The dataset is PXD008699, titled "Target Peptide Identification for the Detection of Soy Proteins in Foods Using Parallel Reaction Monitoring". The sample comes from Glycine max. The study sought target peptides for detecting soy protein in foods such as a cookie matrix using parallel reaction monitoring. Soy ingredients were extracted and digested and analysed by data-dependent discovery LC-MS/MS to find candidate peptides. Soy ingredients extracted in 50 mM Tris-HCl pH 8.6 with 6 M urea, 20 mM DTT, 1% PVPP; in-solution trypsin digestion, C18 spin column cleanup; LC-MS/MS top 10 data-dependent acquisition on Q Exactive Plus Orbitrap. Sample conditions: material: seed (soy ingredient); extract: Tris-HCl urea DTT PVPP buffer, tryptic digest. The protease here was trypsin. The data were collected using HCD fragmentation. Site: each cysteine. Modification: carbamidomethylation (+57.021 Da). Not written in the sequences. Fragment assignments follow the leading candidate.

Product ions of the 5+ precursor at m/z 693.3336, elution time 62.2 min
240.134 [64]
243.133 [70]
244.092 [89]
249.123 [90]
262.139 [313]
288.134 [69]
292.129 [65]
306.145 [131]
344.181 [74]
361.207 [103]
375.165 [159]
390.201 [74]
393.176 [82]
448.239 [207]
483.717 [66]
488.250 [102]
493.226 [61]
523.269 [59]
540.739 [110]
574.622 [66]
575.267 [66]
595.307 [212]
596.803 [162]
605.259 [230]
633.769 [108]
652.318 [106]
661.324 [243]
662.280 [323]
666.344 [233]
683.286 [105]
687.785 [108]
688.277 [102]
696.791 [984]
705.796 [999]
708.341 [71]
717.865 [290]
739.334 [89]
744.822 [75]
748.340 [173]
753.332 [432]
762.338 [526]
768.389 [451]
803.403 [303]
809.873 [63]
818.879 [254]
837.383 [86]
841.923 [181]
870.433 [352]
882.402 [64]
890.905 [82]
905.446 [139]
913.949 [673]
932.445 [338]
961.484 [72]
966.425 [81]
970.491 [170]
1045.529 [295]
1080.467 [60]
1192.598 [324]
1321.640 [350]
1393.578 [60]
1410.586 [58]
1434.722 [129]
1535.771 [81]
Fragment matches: [(262.139, "y2 +DK"), (361.207, "y3 +V"), (448.239, "y4 +S"), (595.307, "y5 +F"), (666.344, "y6 +A"), (803.403, "y7 +H"), (932.445, "y8 +E"), (1045.529, "y9 +L"), (523.269, "y9^2+"), (1192.598, "y10 +F"), (596.803, "y10^2+"), (1321.640, "y11 +E"), (661.324, "y11^2+"), (1434.722, "y12 +L"), (717.865, "y12^2+"), (1535.771, "y13 +T"), (768.389, "y13^2+"), (841.923, "y14^2+ +F"), (870.433, "y15^2+ +G"), (913.949, "y16^2+ +S"), (970.491, "y17^2+ +L"), (708.341, "b6"), (837.383, "b7 +E"), (966.425, "b8 +E"), (483.717, "b8^2+"), (1080.467, "b9 +N"), (540.739, "b9^2+"), (605.259, "b10^2+ +E"), (633.769, "b11^2+ +G"), (662.280, "b12^2+ +G"), (1410.586, "b13 +S"), (705.796, "b13^2+"), (762.338, "b14^2+ +I"), (818.879, "b15^2+ +L"), (575.267, "b16^3+ +S"), (890.905, "b17^2+ +G"), (344.181, "y3-17"), (652.318, "y11-18^2+"), (961.484, "y17-18^2+"), (696.791, "b13-18^2+"), (753.332, "b14-18^2+"), (809.873, "b15-18^2+"), (243.133, "int LE"), (244.092, "int EN"), (249.123, "int FT"), (288.134, "int GFT-18"), (292.129, "int SGF"), (306.145, "int GFT"), (390.201, "int LEF"), (393.176, "int SGFT")]
Sequences that fit:
* GKHQQEEENEGGSILSGFTLEFLEHAFSVDK - 0.99
Modifications: none; Formula: C152H228N40O53; Mass error: -1.7 ppm; Bond coverage: 24 of 30; From protein: Glycinin G1 (GY1, P04776); Position in protein: 207-237; Observed mass: 3461.632 Da